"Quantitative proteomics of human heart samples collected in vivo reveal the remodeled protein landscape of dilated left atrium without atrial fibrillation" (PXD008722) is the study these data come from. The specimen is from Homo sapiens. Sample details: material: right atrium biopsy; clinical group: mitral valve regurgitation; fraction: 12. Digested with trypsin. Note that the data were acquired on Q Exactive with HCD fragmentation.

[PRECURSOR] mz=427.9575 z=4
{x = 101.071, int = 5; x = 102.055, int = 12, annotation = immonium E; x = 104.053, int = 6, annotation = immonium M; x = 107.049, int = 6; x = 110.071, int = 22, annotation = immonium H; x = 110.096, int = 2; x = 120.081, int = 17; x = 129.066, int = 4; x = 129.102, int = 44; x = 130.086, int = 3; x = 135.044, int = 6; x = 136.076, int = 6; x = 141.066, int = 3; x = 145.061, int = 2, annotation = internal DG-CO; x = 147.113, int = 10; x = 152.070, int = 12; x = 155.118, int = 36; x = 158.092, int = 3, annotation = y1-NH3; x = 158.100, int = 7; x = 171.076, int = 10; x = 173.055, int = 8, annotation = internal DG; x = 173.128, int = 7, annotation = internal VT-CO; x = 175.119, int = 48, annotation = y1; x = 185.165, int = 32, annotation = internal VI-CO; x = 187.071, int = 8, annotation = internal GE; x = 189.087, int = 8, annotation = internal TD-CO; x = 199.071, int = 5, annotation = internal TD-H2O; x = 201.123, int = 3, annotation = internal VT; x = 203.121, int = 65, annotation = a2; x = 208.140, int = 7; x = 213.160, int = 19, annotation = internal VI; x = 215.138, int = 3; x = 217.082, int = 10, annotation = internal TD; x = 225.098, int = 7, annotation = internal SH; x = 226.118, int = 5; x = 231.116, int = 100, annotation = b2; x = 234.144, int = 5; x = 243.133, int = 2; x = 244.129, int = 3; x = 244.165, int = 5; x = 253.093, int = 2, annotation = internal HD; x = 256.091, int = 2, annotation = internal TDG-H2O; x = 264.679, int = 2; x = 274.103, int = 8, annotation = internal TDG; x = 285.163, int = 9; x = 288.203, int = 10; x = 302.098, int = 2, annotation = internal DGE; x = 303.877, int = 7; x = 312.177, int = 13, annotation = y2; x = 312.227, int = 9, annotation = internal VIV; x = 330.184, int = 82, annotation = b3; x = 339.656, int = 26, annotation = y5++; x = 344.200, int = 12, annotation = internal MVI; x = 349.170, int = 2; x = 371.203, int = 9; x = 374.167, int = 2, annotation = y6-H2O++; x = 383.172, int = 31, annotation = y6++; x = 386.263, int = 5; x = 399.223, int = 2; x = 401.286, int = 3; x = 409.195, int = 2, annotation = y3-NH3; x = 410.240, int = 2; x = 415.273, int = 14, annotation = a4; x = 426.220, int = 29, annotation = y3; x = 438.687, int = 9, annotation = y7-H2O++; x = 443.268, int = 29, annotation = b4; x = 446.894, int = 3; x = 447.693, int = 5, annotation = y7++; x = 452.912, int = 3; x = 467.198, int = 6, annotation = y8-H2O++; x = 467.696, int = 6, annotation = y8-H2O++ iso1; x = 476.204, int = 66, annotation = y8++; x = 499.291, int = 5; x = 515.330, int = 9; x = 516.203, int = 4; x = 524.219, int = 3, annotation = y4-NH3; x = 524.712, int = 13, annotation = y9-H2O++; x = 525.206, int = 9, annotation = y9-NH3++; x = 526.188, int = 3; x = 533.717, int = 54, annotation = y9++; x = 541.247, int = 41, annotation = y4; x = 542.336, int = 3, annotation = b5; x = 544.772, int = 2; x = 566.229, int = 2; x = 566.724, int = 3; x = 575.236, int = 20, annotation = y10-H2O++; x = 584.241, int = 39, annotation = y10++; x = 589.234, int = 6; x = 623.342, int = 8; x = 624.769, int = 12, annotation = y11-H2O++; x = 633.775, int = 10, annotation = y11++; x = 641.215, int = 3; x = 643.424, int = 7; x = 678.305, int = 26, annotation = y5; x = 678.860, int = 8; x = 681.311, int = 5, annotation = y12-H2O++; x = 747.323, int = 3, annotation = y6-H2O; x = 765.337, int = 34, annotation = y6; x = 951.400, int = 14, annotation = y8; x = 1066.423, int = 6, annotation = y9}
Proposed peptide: VMVIVTDGESHDNHR (prob. 99%)
Modified residues: none
Molecular formula: C70H113N23O25S
Calculated mass: 1707.7999 Da
Mass error: +0.6 ppm
Bonds covered: 13 of 14
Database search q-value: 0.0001
Protein match: Integrin alpha-1 (ITGA1, P56199)
Location: 275-289
Organism: Homo sapiens
Measured neutral mass: 1707.801 Da